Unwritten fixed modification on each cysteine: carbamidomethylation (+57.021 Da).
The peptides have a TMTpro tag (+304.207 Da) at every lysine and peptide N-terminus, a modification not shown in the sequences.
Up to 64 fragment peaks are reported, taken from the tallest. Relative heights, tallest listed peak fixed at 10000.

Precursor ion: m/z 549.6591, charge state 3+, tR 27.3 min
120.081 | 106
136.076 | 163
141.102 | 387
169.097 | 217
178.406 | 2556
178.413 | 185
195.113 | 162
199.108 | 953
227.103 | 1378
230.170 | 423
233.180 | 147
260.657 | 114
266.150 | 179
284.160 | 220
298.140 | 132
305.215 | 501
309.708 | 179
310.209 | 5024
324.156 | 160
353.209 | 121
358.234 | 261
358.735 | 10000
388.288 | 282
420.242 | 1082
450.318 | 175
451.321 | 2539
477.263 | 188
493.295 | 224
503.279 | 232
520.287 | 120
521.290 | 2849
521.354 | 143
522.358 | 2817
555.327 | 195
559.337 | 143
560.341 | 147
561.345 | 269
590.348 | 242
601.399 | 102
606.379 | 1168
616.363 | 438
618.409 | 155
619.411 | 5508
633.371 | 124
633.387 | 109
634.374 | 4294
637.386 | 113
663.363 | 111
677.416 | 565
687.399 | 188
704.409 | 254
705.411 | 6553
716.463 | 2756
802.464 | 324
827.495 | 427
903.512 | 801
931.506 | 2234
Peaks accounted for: 451.321 -> y1; 522.358 -> y2; 619.411 -> y3; 310.209 -> y3 2+; 716.463 -> y4; 358.735 -> y4 2+; 420.242 -> b1; 521.290 -> b2; 634.374 -> b3; 705.411 -> b4; 802.464 -> b5; 931.506 -> b6; 601.399 -> y3-H2O; 827.495 -> y5-H2O; 555.327 -> y8-NH3 2+; 503.279 -> b2-H2O; 616.363 -> b3-H2O; 687.399 -> b4-H2O; 493.295 -> a2; 606.379 -> a3; 677.416 -> a4; 903.512 -> a6; 141.102 -> int AP-CO; 169.097 -> int AP; 195.113 -> int PP; 199.108 -> int PE-CO; 227.103 -> int PE; 266.150 -> int PPA; 298.140 -> int APE; 324.156 -> int PEP; 305.215 -> tag ion
Putative IDs:
1) DTIAPEPPAK (prob. 99%)
Modified residues: only the fixed ones
Elemental formula: C62[13C]14H125N13[15N]4O22
Monoisotopic mass: 1645.9536 Da
Intensity explained: 89%
Bond coverage: 9 of 9
From protein: Protein CBFA2T2 (CBFA2T2, O43439)

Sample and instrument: organism=Homo sapiens. Digestion enzyme: trypsin. Instrument: Orbitrap Fusion Lumos (fragmentation by HCD).